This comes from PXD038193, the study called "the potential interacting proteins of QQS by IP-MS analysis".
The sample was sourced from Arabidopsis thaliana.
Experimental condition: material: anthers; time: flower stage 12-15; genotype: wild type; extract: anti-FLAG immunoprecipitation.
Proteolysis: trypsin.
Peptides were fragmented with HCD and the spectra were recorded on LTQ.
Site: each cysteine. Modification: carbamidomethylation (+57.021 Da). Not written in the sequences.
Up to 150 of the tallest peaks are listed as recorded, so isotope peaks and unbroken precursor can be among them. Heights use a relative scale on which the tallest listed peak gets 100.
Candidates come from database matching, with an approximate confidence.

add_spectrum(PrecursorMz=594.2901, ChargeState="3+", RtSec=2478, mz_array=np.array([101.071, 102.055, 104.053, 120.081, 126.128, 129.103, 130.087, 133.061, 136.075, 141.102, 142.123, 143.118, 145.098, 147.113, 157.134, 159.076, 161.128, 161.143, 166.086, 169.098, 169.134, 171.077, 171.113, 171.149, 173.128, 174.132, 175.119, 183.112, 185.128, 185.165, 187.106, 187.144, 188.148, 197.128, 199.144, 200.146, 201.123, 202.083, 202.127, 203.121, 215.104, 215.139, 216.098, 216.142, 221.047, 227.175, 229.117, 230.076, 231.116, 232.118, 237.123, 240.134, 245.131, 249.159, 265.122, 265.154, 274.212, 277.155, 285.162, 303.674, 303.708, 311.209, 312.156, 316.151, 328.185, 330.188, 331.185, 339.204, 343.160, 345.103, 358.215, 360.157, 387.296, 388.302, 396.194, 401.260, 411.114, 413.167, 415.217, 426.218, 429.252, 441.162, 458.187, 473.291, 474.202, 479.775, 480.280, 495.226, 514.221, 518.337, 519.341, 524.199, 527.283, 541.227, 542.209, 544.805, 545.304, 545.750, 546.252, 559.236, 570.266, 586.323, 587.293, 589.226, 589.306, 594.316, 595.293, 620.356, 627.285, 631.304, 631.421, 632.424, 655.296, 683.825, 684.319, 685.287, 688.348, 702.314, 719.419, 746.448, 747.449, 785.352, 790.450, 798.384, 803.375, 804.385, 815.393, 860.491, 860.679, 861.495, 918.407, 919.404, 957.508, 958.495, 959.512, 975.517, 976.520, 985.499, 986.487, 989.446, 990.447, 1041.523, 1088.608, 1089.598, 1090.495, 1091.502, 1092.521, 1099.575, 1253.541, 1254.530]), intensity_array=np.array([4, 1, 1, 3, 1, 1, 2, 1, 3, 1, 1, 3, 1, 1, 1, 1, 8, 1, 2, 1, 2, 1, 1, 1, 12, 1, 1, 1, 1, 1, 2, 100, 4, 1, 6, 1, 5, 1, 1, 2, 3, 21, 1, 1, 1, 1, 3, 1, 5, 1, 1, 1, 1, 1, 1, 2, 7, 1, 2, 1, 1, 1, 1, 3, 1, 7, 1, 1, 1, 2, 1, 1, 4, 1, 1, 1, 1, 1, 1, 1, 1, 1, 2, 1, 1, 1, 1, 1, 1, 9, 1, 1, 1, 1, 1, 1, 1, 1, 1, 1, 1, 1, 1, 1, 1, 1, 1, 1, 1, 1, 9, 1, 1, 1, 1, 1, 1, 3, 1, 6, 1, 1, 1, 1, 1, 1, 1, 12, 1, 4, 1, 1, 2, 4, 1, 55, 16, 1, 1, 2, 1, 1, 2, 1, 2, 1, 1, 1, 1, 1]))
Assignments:
  173.128 a2
  201.123 b2
  316.151 b3
  136.075 Imm-Y
  1090.495 y9
  989.446 y8
  175.119 y1
  918.407 y7
  1091.502 y9 isotope
  990.447 y8 isotope
  545.750 y9^2
  803.375 y6
  688.348 y5
  627.285 y10^2
  495.226 y8^2
  174.132 a2 isotope
  546.252 y9^2 isotope
  183.112 b2-H2O
  426.218 y3
  202.127 b2 isotope
  919.404 y7 isotope
  683.825 y11^2
  804.385 y6 isotope
  415.217 b4
Best hit: SLDVLYTADDVYNHR
Confidence: 0.90
Formula: C78H117N21O27
Theoretical neutral mass: 1779.8428 Da
Mass error: +3.2 ppm
Bond coverage: 11 of 14
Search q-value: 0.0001
Measured neutral mass: 1779.848 Da